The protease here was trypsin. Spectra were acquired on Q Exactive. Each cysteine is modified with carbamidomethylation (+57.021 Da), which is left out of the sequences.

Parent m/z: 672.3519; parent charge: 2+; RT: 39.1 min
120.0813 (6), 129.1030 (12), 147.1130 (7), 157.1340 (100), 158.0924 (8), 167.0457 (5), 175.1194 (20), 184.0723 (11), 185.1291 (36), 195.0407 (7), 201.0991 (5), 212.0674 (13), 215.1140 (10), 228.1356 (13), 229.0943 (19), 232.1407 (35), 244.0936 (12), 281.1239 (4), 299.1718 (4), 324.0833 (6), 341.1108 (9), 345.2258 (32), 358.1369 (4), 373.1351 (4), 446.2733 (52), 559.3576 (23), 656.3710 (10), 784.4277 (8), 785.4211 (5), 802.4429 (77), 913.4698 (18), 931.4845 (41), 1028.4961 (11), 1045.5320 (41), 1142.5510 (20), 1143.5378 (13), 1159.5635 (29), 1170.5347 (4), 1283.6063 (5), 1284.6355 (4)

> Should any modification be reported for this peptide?
Nope.

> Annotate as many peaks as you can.
157.1340  a_2
158.0924  y_1-NH3
175.1194  y_1
185.1291  b_2
201.0991  internal-NN-CO
215.1140  y_2-NH3
228.1356  internal-LN
229.0943  internal-NN
232.1407  y_2
244.0936  internal-NE
299.1718  b_3
345.2258  y_3
358.1369  internal-NNE
373.1351  internal-NEE
446.2733  y_4
559.3576  y_5
656.3710  y_6-NH3
784.4277  y_7-H2O
785.4211  y_7-NH3
802.4429  y_7
913.4698  y_8-H2O
931.4845  y_8
1028.4961  y_9-NH3
1045.5320  y_9
1142.5510  y_10-NH3
1159.5635  y_10

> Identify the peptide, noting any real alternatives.
1. ALNNEENLTLGR [almost certain, 99%]

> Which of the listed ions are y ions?
y1, y2, y3, y4, y5, y7, y8, y9 and y10.

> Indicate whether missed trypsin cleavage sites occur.
No.

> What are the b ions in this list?
b2 and b3.